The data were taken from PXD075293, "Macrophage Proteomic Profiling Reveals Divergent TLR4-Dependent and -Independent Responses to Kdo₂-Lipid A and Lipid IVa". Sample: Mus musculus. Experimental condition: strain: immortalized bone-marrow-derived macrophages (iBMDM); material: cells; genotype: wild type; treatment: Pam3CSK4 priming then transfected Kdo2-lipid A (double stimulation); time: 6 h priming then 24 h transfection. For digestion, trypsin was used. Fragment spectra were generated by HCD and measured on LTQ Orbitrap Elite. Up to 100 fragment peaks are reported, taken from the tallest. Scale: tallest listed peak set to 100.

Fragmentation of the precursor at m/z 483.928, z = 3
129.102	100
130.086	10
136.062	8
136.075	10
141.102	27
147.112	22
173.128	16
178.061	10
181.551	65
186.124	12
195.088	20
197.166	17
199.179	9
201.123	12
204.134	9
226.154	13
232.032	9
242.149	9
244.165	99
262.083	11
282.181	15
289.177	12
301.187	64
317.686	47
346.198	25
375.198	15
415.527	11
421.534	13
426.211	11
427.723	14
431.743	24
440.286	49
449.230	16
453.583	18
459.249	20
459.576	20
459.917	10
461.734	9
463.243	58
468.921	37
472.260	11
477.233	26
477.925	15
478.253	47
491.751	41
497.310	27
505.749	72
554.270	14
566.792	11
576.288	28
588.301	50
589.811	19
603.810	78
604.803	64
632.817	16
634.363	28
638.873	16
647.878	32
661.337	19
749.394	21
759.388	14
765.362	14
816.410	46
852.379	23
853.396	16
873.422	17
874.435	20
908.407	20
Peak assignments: y(1)-H2O = 129.102, y(1)-NH3 = 130.086, b(2)-H2O++ = 141.102, y(1) = 147.112, internal-IS-CO = 173.128, internal-GH = 195.088, internal-IS = 201.123, y(2)-H2O = 226.154, y(2) = 244.165, b(2)-NH3 = 282.181, y(5)++ = 289.177, y(6)++ = 317.686, y(7)++ = 375.198, y(8)++ = 431.743, y(4) = 440.286, precursor-H2O+++ = 477.925, precursor-NH3+++ = 478.253, b(9)++ = 505.749, b(10)++ = 554.270, y(11)++ = 576.288, b(5) = 588.301, b(11)++ = 603.810, y(6) = 634.363, y(7) = 749.394, b(7) = 816.410, b(8) = 873.422
Sequence: K(cam)ISSDLDGHPVPK
Conf.: toss-up
Competing matches: KISSD(cam)LDGHPVPK, long shot; (cam)-KISSDLDGHPVPK, long shot
Observed mass: 1448.762 Da